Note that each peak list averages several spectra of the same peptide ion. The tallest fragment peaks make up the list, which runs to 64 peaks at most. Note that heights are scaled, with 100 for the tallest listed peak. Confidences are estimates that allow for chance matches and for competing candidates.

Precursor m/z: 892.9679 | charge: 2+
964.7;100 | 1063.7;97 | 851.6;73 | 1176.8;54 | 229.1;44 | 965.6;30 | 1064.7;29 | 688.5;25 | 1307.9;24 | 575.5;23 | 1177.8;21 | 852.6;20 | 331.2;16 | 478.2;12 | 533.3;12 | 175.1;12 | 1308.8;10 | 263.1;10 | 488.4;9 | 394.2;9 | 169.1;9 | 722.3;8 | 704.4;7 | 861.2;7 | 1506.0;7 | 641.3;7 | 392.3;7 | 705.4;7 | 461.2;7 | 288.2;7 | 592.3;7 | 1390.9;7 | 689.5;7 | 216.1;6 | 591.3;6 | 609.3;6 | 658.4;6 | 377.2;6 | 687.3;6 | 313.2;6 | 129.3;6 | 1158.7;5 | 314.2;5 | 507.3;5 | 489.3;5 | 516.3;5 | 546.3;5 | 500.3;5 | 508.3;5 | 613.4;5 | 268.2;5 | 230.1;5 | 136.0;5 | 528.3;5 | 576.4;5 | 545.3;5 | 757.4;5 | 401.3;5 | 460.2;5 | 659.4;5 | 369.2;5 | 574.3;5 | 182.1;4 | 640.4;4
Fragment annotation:
immonium Y: 136.0
y1: 175.1
b2: 216.1
y2: 288.2
b3-H2O: 313.2
b3: 331.2
y3: 401.3
b4-H2O: 460.2
b4-NH3: 461.2
b4: 478.2
y4: 488.4
y5: 575.5
y5 13C: 576.4
b5-H2O: 591.3
b5-NH3: 592.3
b5: 609.3
y6: 688.5
y6 13C: 689.5
b6-H2O: 704.4
b6: 722.3
y7: 851.6
y7 13C: 852.6
y8: 964.7
y8 13C: 965.6
y9: 1063.7
y9 13C: 1064.7
y10: 1176.8
y10 13C: 1177.8
y11: 1307.9
y11 13C: 1308.8
Peptide call: TNDM(ox)MLVIYLSSLIR (99%)
Chemical formula: C78H133N19O24S2
Matched intensity: 72%
Backbone bonds with an ion: 13 of 14
Residues whose order the peaks leave open: T1-N2

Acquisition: Derived from Zea mays. Peptides were fragmented with HCD. Fragment masses are of low resolution, good to about 0.5 m/z.